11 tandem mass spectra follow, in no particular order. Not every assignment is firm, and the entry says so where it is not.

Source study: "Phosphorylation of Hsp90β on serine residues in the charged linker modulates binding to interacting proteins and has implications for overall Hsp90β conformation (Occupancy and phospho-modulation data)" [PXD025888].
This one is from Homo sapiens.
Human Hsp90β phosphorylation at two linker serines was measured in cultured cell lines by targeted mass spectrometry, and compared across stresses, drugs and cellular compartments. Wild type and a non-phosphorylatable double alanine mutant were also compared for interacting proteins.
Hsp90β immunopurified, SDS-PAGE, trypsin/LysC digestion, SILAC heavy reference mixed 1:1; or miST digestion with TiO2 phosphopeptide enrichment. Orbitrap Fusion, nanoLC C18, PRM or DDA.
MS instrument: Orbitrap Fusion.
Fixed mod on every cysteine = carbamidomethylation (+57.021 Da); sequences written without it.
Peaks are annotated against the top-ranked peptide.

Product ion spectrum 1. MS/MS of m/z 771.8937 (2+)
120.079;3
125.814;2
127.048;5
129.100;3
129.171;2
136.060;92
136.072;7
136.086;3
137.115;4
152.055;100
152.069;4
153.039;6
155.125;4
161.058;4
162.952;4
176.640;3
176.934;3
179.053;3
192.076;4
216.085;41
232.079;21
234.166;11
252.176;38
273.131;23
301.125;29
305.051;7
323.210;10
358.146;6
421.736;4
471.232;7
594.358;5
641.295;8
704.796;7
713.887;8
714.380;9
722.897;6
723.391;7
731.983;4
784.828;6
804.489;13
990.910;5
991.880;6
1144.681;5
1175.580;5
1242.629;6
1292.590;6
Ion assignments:
  136.072 imm Y
  137.115 y1-H2O
  155.125 y1
  234.166 y2-H2O
  252.176 y2
  273.131 a2
  301.125 b2
  323.210 y3
  358.146 b3
  471.232 b4
  594.358 y6
  641.295 b6-H3PO4
  722.897 prec-H3PO4^2
  723.391 prec-H3PO4^2 M+1
  804.489 y8
  1144.681 y12-H3PO4
  1242.629 y12
Top candidate: HYGITS[Phospho]PISLAAPK[Label:13C(6)15N(2)] (0.75) / HYGIT[Phospho]SPISLAAPK[Label:13C(6)15N(2)] (0.25)
Measured neutral mass: 1541.773 Da

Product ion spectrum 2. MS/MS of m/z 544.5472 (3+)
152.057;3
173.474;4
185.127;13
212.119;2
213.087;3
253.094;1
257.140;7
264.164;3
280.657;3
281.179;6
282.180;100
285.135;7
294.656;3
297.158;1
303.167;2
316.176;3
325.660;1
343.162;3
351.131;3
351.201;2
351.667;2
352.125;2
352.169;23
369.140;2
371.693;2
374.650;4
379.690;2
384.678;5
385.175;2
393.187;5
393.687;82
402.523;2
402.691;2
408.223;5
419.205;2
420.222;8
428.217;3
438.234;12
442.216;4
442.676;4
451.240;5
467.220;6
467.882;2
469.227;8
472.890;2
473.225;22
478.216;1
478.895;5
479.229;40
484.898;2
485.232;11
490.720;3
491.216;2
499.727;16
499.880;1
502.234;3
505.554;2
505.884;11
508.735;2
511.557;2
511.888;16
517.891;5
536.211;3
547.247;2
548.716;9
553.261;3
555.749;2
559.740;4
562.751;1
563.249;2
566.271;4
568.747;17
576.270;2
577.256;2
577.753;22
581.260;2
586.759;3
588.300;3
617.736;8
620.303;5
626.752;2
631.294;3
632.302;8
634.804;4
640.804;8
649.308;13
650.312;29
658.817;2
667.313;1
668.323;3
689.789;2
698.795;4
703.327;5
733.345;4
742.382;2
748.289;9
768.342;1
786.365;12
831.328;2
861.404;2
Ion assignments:
  185.127 y1
  213.087 int. PD
  253.094 int. HD
  257.140 a2
  282.180 y2
  285.135 b2
  294.656 b4^2
  325.660 y6-H3PO4^2
  343.162 b5-H2O^2
  351.201 y3-H3PO4
  352.169 b5^2
  374.650 y6^2
  393.687 b6-H3PO4^2
  419.205 int. R[Label:13C(6)15N(4)]HD
  438.234 y4-H3PO4
  442.216 b7-H3PO4^2
  442.676 b6^2
  451.240 b3
  499.727 b8-H3PO4^2
  511.888 prec-H3PO4^3
  536.211 y4
  548.716 b8^2
  553.261 y5-H3PO4
  566.271 int. FR[Label:13C(6)15N(4)]HD
  588.300 b4
  650.312 y6-H3PO4
  698.795 y11-H3PO4^2
  703.327 b5
  748.289 y6
  786.365 b6-H3PO4
  831.328 y7-H3PO4
Top candidate: HFR[Label:13C(6)15N(4)]HDT[Phospho]PDSS[Phospho]PR[Label:13C(6)15N(4)] (0.95)
Calculated monoisotopic mass: 1630.6194 Da
Matched intensity: 54%
Bonds covered: 8 of 11
Measured neutral mass: 1630.620 Da

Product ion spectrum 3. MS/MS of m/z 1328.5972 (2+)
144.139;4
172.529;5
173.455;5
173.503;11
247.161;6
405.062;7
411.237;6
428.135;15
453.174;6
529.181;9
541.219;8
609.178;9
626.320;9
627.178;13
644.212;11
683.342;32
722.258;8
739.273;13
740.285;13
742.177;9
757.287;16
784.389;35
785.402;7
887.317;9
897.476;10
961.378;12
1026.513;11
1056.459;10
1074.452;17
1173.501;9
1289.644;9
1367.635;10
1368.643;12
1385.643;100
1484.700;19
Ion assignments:
  411.237 y3
  529.181 b5-H3PO4
  626.320 y5
  644.212 b6-H3PO4
  683.342 y6
  742.177 b6
  757.287 b7-H3PO4
  784.389 y7
  785.402 y7 M+1
  897.476 y8
  961.378 b9-H3PO4
  1026.513 y9
  1074.452 b10-H3PO4
  1173.501 b11-H3PO4
  1367.635 y12-H2O
  1368.643 y12-NH3
  1385.643 y12
  1484.700 y13
Top candidate: S[Phospho]ESNEDLFGLVPFDEITGSQQQK[Label:13C(6)15N(2)] (0.50) / SES[Phospho]NEDLFGLVPFDEITGSQQQK[Label:13C(6)15N(2)] (0.45)
Measured neutral mass: 2655.180 Da

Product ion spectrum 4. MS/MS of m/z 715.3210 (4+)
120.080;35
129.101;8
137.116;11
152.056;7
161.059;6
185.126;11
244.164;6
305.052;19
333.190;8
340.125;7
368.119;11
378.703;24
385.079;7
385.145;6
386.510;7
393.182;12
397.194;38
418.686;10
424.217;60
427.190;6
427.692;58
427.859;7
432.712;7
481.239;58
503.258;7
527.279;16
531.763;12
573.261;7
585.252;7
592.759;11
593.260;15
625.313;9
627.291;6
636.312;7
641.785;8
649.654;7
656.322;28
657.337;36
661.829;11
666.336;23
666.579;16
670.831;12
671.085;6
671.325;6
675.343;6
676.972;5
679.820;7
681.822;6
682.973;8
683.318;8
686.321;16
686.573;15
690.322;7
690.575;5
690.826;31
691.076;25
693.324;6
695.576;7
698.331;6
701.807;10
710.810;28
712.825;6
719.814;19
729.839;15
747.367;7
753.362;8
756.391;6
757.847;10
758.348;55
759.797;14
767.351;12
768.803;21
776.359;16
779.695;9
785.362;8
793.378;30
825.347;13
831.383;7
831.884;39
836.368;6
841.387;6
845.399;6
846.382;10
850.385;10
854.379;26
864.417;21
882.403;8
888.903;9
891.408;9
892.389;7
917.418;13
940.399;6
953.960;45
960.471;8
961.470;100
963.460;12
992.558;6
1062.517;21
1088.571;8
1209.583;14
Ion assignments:
  120.080 imm F
  185.126 y1
  393.182 b6^2
  397.194 y6^2
  424.217 b4-H3PO4
  427.692 b7-H3PO4^2
  432.712 y7^2
  481.239 y8^2
  527.279 y4
  531.763 y9^2
  585.252 int. PPSSSE
  636.312 y17^3
  656.322 y5
  690.826 prec-H3PO4^4
  691.076 prec-H3PO4^4 M+1
  710.810 prec-H2O^4
  719.814 b13-H3PO4^2
  759.797 b13-H2O^2
  767.351 b6-H2O
  768.803 b13^2
  776.359 y6-NH3
  779.695 y20^3
  785.362 b6
  793.378 y6
  825.347 b14^2
  854.379 b7-H3PO4
  864.417 y7
  940.399 b16-H2O^2
  953.960 y17^2
  961.470 y8
  1062.517 y9
  1209.583 y10
Top candidate: R[Label:13C(6)15N(4)]TSS[Phospho]PR[Label:13C(6)15N(4)]S[Phospho]PPSSSEIFTPAHEENVR[Label:13C(6)15N(4)] (0.80) / R[Label:13C(6)15N(4)]TS[Phospho]SPR[Label:13C(6)15N(4)]S[Phospho]PPSSSEIFTPAHEENVR[Label:13C(6)15N(4)] (0.10) / R[Label:13C(6)15N(4)]T[Phospho]SSPR[Label:13C(6)15N(4)]S[Phospho]PPSSSEIFTPAHEENVR[Label:13C(6)15N(4)] (0.05)
Measured neutral mass: 2857.255 Da

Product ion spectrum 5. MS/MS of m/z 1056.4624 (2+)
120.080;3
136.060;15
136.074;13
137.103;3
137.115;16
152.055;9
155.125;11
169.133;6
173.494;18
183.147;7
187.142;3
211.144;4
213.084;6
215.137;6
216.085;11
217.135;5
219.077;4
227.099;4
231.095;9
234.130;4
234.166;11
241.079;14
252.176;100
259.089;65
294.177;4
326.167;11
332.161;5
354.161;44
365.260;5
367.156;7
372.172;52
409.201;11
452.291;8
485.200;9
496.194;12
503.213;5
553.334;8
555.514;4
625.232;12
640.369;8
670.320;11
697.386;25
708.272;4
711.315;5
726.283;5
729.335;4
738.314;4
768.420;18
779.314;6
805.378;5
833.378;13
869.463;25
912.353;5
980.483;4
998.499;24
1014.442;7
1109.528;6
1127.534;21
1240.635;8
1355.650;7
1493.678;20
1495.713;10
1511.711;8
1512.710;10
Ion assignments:
  137.115 y1-H2O
  155.125 y1
  183.147 int. IP-CO
  211.144 int. IP
  219.077 int. MS
  231.095 a2
  234.166 y2-H2O
  241.079 b2-H2O
  252.176 y2
  259.089 b2
  332.161 int. LMS
  354.161 b3-H2O
  365.260 y3
  372.172 b3
  452.291 y4
  485.200 b4-H2O
  503.213 b4
  553.334 y5
  640.369 y6
  697.386 y7
  768.420 y8
  869.463 y9
  980.483 y10-H2O
  998.499 y10
  1109.528 y11-H2O
  1127.534 y11
  1240.635 y12
  1355.650 y13
  1511.711 y15-H3PO4
  1512.710 y15-H3PO4 M+1
Top candidate: EELMSS[Phospho]DLEETAGSTSIPK[Label:13C(6)15N(2)] (0.50) / EELMS[Phospho]SDLEETAGSTSIPK[Label:13C(6)15N(2)] (0.50)
Measured neutral mass: 2110.910 Da

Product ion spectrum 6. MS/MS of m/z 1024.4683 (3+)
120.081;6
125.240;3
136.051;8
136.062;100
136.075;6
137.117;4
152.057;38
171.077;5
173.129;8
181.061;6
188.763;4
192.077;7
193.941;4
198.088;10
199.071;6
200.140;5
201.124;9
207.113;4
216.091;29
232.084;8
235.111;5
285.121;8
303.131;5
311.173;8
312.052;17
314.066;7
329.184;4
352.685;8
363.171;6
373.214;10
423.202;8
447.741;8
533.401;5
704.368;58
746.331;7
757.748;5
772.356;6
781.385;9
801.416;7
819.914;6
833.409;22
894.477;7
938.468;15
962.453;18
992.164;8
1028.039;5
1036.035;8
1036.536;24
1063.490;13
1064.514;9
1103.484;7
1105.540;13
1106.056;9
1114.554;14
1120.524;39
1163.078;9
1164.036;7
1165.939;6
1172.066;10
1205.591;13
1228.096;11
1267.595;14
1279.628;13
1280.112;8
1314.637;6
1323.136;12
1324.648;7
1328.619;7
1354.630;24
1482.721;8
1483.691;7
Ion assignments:
  120.081 imm F
  136.075 imm Y
  173.129 a2
  201.124 b2
  207.113 int. SF-CO
  235.111 int. SF
  285.121 int. SQS-H2O
  303.131 int. SQS
  311.173 b3-H2O
  329.184 b3
  352.685 y6^2
  363.171 int. QSF
  373.214 y3
  704.368 y6
  746.331 b7
  833.409 y7
  938.468 y16^2
  962.453 y8
  1036.536 y18^2
  1063.490 y9
  1103.484 y10-NH3
  1114.554 y20-H3PO4^2
  1120.524 y10
  1172.066 y21-H3PO4^2
  1267.595 y11
  1279.628 y23-H3PO4^2
  1280.112 y23-H3PO4^2 M+1
  1323.136 y24-H3PO4^2
  1328.619 y23^2
  1354.630 y12
Top candidate: LSQSSQDSS[Phospho]PVR[Label:13C(6)15N(4)]NLQSFGTEEPAYSTR[Label:13C(6)15N(4)] (0.80) / LSQSSQDS[Phospho]SPVR[Label:13C(6)15N(4)]NLQSFGTEEPAYSTR[Label:13C(6)15N(4)] (0.15)
Measured neutral mass: 3070.383 Da

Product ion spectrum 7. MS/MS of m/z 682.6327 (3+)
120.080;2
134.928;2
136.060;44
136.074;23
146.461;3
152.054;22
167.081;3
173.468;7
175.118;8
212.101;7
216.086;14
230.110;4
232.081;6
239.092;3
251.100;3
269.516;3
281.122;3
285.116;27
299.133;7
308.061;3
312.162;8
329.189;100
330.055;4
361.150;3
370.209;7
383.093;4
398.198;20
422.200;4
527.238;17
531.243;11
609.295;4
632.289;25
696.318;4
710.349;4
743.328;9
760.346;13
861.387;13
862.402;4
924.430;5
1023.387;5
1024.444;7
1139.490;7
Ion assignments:
  136.074 imm Y
  175.118 y1
  212.101 int. PN
  216.086 b2
  230.110 int. TQ
  281.122 int. PNS-H2O
  285.116 b3-H3PO4
  299.133 int. PNS
  312.162 y3-NH3
  329.189 y3
  383.093 b3
  398.198 b4-H3PO4
  422.200 y8-H2O^2
  527.238 int. PNSLD
  531.243 y5
  609.295 b6-H3PO4
  632.289 y6
  696.318 b7-H3PO4
  743.328 y7-NH3
  760.346 y7
  861.387 y8
  862.402 y8 M+1
  924.430 b9-H3PO4
  1024.444 y9
  1139.490 y10
Top candidate: SQS[Phospho]LPNSLDYTQTSDPGR (0.80) / S[Phospho]QSLPNSLDYTQTSDPGR (0.15)
Measured neutral mass: 2044.876 Da

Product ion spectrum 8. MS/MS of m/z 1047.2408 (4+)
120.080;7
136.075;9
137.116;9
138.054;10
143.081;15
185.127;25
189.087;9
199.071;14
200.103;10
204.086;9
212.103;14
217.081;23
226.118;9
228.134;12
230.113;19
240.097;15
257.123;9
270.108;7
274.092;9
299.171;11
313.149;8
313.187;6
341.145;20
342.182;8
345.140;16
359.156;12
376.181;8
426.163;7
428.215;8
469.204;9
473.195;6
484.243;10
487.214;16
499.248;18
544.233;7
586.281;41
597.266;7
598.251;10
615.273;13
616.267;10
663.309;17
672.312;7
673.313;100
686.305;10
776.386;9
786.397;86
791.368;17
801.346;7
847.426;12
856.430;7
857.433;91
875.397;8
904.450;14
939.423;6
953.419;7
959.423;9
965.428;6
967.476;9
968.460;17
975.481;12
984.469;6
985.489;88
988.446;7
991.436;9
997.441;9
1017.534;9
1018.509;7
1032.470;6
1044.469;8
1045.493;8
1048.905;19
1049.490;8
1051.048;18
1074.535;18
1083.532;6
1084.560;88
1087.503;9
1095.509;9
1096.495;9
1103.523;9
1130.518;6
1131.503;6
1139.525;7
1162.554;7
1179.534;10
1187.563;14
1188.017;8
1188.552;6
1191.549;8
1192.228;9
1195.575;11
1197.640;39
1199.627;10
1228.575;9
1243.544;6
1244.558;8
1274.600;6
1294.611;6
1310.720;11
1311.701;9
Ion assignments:
  120.080 imm F
  136.075 imm Y
  143.081 b2
  185.127 y1
  189.087 int. TS
  199.071 int. SE-H2O
  200.103 int. QA
  212.103 b3-H2O
  217.081 int. SE
  228.134 int. VQ
  230.113 b3
  257.123 int. QQ
  299.171 int. VQA
  313.187 int. AQL
  341.145 b4-H2O
  342.182 int. PPF
  345.140 int. SEQ
  359.156 b4
  428.215 y3
  469.204 b5-H2O
  473.195 int. SEQQ
  484.243 y9-H2O^2
  487.214 b5
  499.248 y4
  586.281 y5
  597.266 b6-H2O
  598.251 b6-NH3
  615.273 b6
  616.267 b6 M+1
  663.309 int. PPFSYA
  673.313 y6
  686.305 b7
  786.397 y7
  857.433 y8
  967.476 y9-H2O
  968.460 y9-NH3
  985.489 y9
  1051.048 y19^2
  1084.560 y10
  1197.640 y11
  1310.720 y12
Top candidate: AASEQQADTSGGDS[Phospho]PK[Label:13C(6)15N(2)]DESK[Label:13C(6)15N(2)]PPFSYAQLIVQAISSAQDR[Label:13C(6)15N(4)] (0.65) / AASEQQADTS[Phospho]GGDSPK[Label:13C(6)15N(2)]DESK[Label:13C(6)15N(2)]PPFSYAQLIVQAISSAQDR[Label:13C(6)15N(4)] (0.15) / AASEQQADTSGGDSPK[Label:13C(6)15N(2)]DES[Phospho]K[Label:13C(6)15N(2)]PPFSYAQLIVQAISSAQDR[Label:13C(6)15N(4)] (0.10) / AASEQQADT[Phospho]SGGDSPK[Label:13C(6)15N(2)]DESK[Label:13C(6)15N(2)]PPFSYAQLIVQAISSAQDR[Label:13C(6)15N(4)] (0.05)
Measured neutral mass: 4184.934 Da

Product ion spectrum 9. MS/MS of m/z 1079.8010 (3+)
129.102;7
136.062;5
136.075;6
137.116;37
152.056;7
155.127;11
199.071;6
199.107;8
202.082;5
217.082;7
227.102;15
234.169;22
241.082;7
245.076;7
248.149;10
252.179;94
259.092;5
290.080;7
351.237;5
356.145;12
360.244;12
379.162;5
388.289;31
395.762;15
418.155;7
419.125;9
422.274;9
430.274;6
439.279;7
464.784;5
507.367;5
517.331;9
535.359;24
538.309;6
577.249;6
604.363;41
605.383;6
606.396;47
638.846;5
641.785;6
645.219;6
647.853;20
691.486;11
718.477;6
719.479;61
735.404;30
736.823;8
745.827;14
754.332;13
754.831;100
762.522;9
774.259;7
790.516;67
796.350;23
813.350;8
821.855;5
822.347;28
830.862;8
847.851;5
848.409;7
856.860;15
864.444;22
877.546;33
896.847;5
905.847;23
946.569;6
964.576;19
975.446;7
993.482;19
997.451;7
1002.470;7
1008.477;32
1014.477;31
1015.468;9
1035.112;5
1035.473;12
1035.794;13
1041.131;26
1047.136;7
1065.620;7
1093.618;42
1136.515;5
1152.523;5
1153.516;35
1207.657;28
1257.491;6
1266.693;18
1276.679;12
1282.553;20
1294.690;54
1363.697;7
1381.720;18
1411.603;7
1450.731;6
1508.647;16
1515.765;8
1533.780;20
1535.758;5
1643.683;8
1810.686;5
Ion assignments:
  137.116 y1-H2O
  155.127 y1
  199.071 int. SE-H2O
  199.107 int. PE-CO
  202.082 int. NS
  217.082 int. SE
  227.102 int. PE
  234.169 y2-H2O
  241.082 int. EE-H2O
  252.179 y2
  259.092 int. EE
  290.080 int. EC
  351.237 b3
  356.145 int. PEE
  360.244 b7^2
  388.289 y3
  395.762 b8^2
  418.155 int. SSEN
  419.125 int. EEC
  422.274 b4
  430.274 b9-H2O^2
  439.279 b9^2
  507.367 a5
  517.331 y4
  535.359 b5
  538.309 b11-H2O^2
  604.363 y5
  606.396 b6
  638.846 b13-H2O^2
  641.785 y10^2
  645.219 int. PEECE
  647.853 b13^2
  691.486 a7
  719.479 b7
  735.404 y6
  745.827 y12-H2O^2
  754.831 y12^2
  762.522 a8
  774.259 int. PEECEE
  790.516 b8
  796.350 y13-H3PO4^2
  856.860 b16-NH3^2
  864.444 y7
  877.546 b9
  946.569 b10-H2O
  964.576 b10
  993.482 y8
  1047.136 prec-H3PO4^3
  1065.620 a11
  1093.618 b11
  1153.516 y9
  1207.657 b12
  1266.693 a13
  1276.679 b13-H2O
  1282.553 y10
  1294.690 b13
  1381.720 b14
  1411.603 y11
  1508.647 y12
Top candidate: R[Label:13C(6)15N(4)]LAALALASSENSSS[Phospho]T[Phospho]PEECEEMSEK[Label:13C(6)15N(2)]PK[Label:13C(6)15N(2)] (0.80) / R[Label:13C(6)15N(4)]LAALALASSENSS[Phospho]ST[Phospho]PEECEEMSEK[Label:13C(6)15N(2)]PK[Label:13C(6)15N(2)] (0.15)
Measured neutral mass: 3236.381 Da

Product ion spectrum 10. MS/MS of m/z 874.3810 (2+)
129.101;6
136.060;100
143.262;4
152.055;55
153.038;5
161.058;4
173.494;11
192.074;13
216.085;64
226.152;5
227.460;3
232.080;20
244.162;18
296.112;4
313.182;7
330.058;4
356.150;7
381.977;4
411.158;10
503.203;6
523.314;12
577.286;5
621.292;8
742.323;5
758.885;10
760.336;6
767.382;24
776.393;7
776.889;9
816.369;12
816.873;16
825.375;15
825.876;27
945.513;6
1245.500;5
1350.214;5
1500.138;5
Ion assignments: none made
Top candidate: unknown
Measured neutral mass: 1746.747 Da

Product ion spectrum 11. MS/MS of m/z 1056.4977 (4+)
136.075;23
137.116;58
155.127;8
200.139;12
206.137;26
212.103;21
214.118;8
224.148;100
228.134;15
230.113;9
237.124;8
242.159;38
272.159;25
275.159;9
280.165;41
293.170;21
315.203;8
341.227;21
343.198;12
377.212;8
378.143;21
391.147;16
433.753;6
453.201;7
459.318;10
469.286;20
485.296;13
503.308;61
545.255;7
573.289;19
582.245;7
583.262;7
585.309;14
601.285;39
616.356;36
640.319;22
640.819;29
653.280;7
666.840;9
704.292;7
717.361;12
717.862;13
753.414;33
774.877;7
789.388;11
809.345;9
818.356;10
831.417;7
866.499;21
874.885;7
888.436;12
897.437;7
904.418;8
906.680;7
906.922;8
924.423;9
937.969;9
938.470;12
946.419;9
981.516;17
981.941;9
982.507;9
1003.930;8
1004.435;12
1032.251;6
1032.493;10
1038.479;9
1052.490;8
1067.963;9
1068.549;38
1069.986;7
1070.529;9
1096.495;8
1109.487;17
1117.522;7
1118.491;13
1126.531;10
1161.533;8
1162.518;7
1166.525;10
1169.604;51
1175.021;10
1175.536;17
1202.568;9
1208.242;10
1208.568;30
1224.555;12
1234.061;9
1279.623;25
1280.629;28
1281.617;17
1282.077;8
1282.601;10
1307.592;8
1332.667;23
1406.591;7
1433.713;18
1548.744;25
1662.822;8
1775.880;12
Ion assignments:
  136.075 imm Y
  137.116 y1-H2O
  155.127 y1
  200.139 int. NL-CO
  206.137 b2-H2O
  212.103 int. QT-H2O
  214.118 int. VN
  224.148 b2
  228.134 int. NL
  230.113 int. QT
  242.159 y2
  293.170 b3-H3PO4
  341.227 y3
  343.198 int. QTL
  377.212 y6^2
  378.143 int. S[Phospho]PL
  391.147 b3
  433.753 y7^2
  453.201 int. PPEE
  469.286 y4
  503.308 b5-H3PO4
  545.255 b14^3
  573.289 a5
  582.245 int. PPEEE
  585.309 y10^2
  601.285 b5
  616.356 y5
  653.280 int. PPEEEA
  666.840 y11^2
  717.361 y12^2
  717.862 y12^2 M+1
  753.414 y6
  774.877 y13^2
  831.417 y14^2
  866.499 y7
  888.436 y15^2
  897.437 b16-H3PO4^2
  924.423 b8
  937.969 y16^2
  938.470 y16^2 M+1
  946.419 b16^2
  981.516 y8
  982.507 y8 M+1
  1003.930 b17^2
  1004.435 b17^2 M+1
  1052.490 b27^3
  1067.963 b18^2
  1068.549 y9
  1109.487 b19-H2O^2
  1118.491 b19^2
  1166.525 b20-NH3^2
  1169.604 y10
  1175.021 b20^2
  1175.536 b20^2 M+1
  1208.242 y31^3
  1208.568 y31^3 M+1
  1224.555 b21^2
  1332.667 y11
  1433.713 y12
  1548.744 y13
  1775.880 y15
Top candidate: SK[Label:13C(6)15N(2)]S[Phospho]PLPPEEEAK[Label:13C(6)15N(2)]DEEEDQTLVNLDTYTSDLHFQVSK[Label:13C(6)15N(2)] (0.90) / S[Phospho]K[Label:13C(6)15N(2)]SPLPPEEEAK[Label:13C(6)15N(2)]DEEEDQTLVNLDTYTSDLHFQVSK[Label:13C(6)15N(2)] (0.05)
Calculated monoisotopic mass: 4221.9581 Da
Matched intensity: 72%
Bonds covered: 25 of 35
Measured neutral mass: 4221.962 Da